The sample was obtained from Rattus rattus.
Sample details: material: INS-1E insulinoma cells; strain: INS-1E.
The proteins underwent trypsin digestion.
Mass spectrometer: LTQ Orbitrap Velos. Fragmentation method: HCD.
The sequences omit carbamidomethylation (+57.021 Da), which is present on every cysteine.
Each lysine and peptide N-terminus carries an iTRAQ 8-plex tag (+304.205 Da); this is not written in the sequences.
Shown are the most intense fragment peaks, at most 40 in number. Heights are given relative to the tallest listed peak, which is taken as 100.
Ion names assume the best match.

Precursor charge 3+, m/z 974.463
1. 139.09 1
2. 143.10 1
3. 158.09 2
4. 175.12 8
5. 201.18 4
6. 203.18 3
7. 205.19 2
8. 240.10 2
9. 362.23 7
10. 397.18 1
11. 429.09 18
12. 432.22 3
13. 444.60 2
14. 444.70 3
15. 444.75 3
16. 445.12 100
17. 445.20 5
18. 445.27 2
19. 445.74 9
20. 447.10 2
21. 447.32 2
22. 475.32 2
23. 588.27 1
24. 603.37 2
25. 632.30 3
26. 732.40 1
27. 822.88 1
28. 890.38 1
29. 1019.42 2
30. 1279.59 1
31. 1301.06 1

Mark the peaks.
mz,ion
175.12,y(1)+ +R
432.22,y(3)+ +QE
632.30,y(5)+ +AE
890.38,y(7)+ +EE
1019.42,y(8)+ +E
588.27,y(9)++ +R
362.23,b(1)+ +G
475.32,b(2)+ +L
603.37,b(3)+ +Q
732.40,b(4)+ +E
158.09,y(1)-NH3+
447.32,a(2)+

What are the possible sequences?
GLQETQQERENEREEEAEQER
Probability correct: 99%

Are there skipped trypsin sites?
2 altogether: after R9 and R13.

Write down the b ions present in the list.
b1, b2, b3 and b4.

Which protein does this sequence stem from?
Neurosecretory protein VGF (Vgf, P20156, Rattus norvegicus), residues 353 to 373.